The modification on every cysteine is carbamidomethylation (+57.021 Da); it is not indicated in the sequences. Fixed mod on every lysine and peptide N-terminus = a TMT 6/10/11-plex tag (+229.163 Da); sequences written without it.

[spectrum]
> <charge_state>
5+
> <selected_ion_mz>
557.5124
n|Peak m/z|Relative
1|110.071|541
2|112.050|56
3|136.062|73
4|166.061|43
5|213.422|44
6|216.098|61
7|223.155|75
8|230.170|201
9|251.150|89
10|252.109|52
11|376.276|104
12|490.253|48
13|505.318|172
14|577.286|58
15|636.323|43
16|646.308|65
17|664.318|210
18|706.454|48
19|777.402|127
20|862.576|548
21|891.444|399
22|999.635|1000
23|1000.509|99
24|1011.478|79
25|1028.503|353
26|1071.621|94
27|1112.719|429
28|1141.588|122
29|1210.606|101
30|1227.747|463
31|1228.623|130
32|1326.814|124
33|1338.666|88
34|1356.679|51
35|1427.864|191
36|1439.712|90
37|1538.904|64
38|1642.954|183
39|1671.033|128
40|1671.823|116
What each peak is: 999.635 (y4), 862.576 (y3), 110.071 (imm H), 1227.747 (y6), 1112.719 (y5), 891.444 (b6), 1028.503 (b7), 664.318 (b4), 230.170 (cleaved tag), 1427.864 (y8), 1642.954 (y10), 505.318 (y2), 1228.623 (b9), 777.402 (b5), 1326.814 (y7), 1141.588 (b8), 1671.823 (b13), 376.276 (y1), 1210.606 (b9-18), 1000.509 (a7), 1439.712 (b11-18), 251.150 (internal HI), 1338.666 (b10-18), 1011.478 (b7-17), 223.155 (internal HI-28), 646.308 (b4-18), 1538.904 (y9-17), 216.098 (internal SQ), 577.286 (b3), 252.109 (internal NH), 1356.679 (b10), 490.253 (b2), 636.323 (a4)
Proposed sequence: MESSINHISQTVDIHKEK, probability 99%
Mods: only the fixed ones
Formula: C112[13C]12H206N29[15N]3O37S
Bonds covered: 16 of 17
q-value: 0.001
Measured neutral mass: 2782.526 Da

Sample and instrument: The sample is from Homo sapiens. Sample details: material: esophageal biopsy; multiplexed: Barrett's esophagus, paired adjacent normal and non-Barrett's control biopsies. Cleavage enzyme: trypsin. Acquisition was done on Q Exactive HF-X. Fragment peaks have been charge-reduced to 1+ wherever their charge could be determined.